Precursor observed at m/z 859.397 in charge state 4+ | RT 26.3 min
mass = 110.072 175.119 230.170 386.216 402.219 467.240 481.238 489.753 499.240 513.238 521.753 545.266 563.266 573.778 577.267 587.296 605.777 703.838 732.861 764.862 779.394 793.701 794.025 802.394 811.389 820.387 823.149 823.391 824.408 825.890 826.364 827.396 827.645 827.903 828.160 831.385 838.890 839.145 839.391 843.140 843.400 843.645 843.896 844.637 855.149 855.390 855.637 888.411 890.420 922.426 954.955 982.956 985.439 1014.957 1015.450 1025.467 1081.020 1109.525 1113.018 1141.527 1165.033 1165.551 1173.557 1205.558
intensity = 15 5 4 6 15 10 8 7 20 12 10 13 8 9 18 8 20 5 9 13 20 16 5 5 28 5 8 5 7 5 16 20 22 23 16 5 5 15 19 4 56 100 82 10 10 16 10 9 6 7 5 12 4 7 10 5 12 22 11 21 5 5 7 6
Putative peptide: (+229.16)-GDQGPM(+15.99)GHQGPVGQEGEPGRPGS(+79.97)PGLPGM(+15.99)PGR
Confidence: 0.85
Mods: a TMT 6/10/11-plex tag on the N-terminus, oxidation on M6, phosphorylation on S23 and oxidation on M29
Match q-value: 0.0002
Source protein: Collagen alpha-2(IV) chain (Col4a2, P08122)
Position in protein: 1448-1479
Precursor neutral mass: 3433.559 Da
Order not fixed by the main ion series: G1-D2, Q3-G4, P5-M6, P11-V12, G13-Q14, E15-E17, P18-G31
Explained peaks: 175.119 (y1) | 764.862 (y15 2+) | 922.426 (y18 2+) | 1014.957 (y20 2+) | 1113.018 (y22 2+) | 1141.527 (y23 2+) | 1205.558 (y24 2+) | 402.219 (b2) | 587.296 (b4) | 831.385 (b6) | 888.411 (b7) | 1025.467 (b8) | 513.238 (b8 2+) | 577.267 (b9 2+) | 605.777 (b10 2+) | 703.838 (b12 2+) | 732.861 (y15-CH4SO 2+) | 820.387 (y16-H2O 2+) | 890.420 (y18-CH4SO 2+) | 982.956 (y20-CH4SO 2+) | 1081.020 (y22-CH4SO 2+) | 1109.525 (y23-CH4SO 2+) | 1173.557 (y24-CH4SO 2+) | 824.408 (b7-CH4SO) | 843.400 (prec-CH4SO 4+) | 855.149 (prec-NH3 4+) | 110.072 (immonium H) | 230.170 (cleaved tag) | 843.645 (prec-CH4SO 4+ M+1) | 843.896 (prec-CH4SO 4+ M+2) | 1015.450 (y20 2+ M+1)

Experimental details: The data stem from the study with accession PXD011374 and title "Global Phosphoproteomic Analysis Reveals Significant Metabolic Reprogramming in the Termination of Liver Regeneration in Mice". The sample analysed here came from Mus musculus. Sample conditions: material: liver; extract: phosphopeptides (IMAC enrichment). Enzyme: trypsin. Instrument and fragmentation method: Q Exactive Plus, HCD.